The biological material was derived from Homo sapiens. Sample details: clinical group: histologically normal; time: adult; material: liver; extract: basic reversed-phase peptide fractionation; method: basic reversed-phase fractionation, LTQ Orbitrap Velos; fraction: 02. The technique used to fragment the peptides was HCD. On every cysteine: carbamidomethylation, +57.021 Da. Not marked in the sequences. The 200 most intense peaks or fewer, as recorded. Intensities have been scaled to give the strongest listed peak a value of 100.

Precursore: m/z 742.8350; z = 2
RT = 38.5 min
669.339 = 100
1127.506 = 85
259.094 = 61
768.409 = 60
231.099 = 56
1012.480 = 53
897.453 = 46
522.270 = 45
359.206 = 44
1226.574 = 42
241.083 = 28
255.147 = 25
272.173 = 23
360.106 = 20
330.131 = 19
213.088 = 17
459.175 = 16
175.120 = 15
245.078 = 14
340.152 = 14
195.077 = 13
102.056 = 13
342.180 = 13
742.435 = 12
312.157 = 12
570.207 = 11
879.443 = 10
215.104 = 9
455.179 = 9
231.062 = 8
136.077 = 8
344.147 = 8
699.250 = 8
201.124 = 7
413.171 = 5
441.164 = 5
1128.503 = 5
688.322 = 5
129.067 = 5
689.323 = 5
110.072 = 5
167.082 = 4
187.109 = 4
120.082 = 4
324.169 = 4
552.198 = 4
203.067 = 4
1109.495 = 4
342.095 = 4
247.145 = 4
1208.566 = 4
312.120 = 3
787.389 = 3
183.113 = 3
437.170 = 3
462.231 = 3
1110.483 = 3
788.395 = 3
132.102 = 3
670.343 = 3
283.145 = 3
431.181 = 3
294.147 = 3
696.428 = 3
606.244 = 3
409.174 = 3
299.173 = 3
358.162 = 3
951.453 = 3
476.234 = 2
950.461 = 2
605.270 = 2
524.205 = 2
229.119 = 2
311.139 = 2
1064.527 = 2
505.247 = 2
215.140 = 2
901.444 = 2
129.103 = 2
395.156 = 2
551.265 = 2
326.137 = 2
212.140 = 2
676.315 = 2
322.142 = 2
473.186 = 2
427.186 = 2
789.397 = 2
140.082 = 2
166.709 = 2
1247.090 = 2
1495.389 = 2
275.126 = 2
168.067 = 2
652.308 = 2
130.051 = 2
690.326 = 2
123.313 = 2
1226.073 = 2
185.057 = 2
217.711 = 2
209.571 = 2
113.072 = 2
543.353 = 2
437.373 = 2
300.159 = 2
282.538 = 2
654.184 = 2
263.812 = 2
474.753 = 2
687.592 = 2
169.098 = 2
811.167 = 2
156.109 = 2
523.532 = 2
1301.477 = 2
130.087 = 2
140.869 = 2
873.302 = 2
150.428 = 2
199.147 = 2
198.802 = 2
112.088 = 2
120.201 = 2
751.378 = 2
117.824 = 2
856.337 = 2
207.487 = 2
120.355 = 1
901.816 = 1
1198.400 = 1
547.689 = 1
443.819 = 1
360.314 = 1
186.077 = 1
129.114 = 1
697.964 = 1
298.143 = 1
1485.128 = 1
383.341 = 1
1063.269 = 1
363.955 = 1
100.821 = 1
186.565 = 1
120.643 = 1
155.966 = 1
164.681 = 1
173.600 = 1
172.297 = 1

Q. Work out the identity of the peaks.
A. 175.120 y1 +R, 272.173 y2 +P, 359.206 y3 +S, 522.270 y4 +Y, 669.339 y5 +F, 768.409 y6 +V, 897.453 y7 +E, 1012.480 y8 +D, 1127.506 y9 +D, 1226.574 y10 +V, 259.094 b2 +EE, 358.162 b3 +V, 473.186 b4 +D, 255.147 y2-NH3, 342.180 y3-NH3, 505.247 y4-NH3, 652.308 y5-NH3, 751.378 y6-NH3, 879.443 y7-H2O, 1109.495 y9-H2O, 1110.483 y9-NH3, 1208.566 y10-H2O, 241.083 b2-H2O, 340.152 b3-H2O, 455.179 b4-H2O, 570.207 b5-H2O, 699.250 b6-H2O, 102.056 a1, 231.099 a2, 187.109 int(VD-CO), 201.124 int(EV-CO), 203.067 int(DD-CO), 215.104 int(VD), 229.119 int(EV), 231.062 int(DD), 245.078 int(DE), 247.145 int(VF), 283.145 int(FY-CO), 311.139 int(FY), 326.137 int(EVD-H2O), 330.131 int(VDD), 342.095 int(DDE-H2O), 344.147 int(EVD), 360.106 int(DDE), 459.175 int(EVDD), 112.088 immonium R-NH3, 120.082 immonium F, 129.114 immonium R, 136.077 immonium Y, 670.343 y5 13C, 1128.503 y9 13C

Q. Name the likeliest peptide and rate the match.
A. EEVDDEVFYSPR (99%)

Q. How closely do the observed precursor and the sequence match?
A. The m/z calculates to 742.8306, so the error is +5.9 ppm.

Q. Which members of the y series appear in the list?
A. y1, y2, y3, y4, y5, y6, y7, y8, y9 and y10.

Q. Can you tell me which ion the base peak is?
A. That's y5 at m/z 669.339, in other words the last 5 residues (FYSPR), charge 1+.